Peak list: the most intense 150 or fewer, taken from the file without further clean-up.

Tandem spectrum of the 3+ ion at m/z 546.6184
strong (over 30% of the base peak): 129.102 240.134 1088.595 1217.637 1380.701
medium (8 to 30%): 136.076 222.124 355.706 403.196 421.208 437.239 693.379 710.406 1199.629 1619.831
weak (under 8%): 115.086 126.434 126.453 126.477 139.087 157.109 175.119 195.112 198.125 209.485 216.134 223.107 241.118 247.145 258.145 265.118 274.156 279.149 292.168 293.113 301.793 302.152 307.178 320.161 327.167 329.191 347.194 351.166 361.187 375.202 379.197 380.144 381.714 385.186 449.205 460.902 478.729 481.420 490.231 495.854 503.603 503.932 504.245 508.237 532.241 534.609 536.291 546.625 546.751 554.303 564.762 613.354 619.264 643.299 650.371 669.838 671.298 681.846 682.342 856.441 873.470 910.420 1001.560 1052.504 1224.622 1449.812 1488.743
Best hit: EKYESKYPGARPGR
Assignment confidence: confident, 99%
Calculated monoisotopic mass: 1636.8322 Da
Precursor error: +0.7 ppm
Cleavages seen: 10 of 13
Protein match: Uncharacterized protein (SMACR_06851, A0A8S8ZPC3)
Measured neutral mass: 1636.833 Da
Assignments:
175.119  y1
329.191  y3
613.354  y6
307.178  y6++
710.406  y7
355.706  y7++
873.470  y8
437.239  y8++
1001.560  y9
1088.595  y10
1217.637  y11
1380.701  y12
460.902  y12+++
503.603  y13+++
258.145  b2
421.208  b3
157.109  y1-H2O
693.379  y7-NH3
347.194  y7-NH3++
856.441  y8-NH3
536.291  y10-NH3++
1199.629  y11-H2O
681.846  y12-H2O++
682.342  y12-NH3++
240.134  b2-H2O
241.118  b2-NH3
403.196  b3-H2O
532.241  b4-H2O
504.245  b8-H2O++
198.125  int. SK-H2O
216.134  int. SK
265.118  int. YE-CO
292.168  int. KY
293.113  int. YE
361.187  int. SKY-H2O
379.197  int. SKY
380.144  int. YES
508.237  int. KYES
136.076  Y immonium

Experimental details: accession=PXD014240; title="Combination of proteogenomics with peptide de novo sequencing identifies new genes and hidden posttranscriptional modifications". The sample was obtained from Sordaria macrospora. enzyme=trypsin.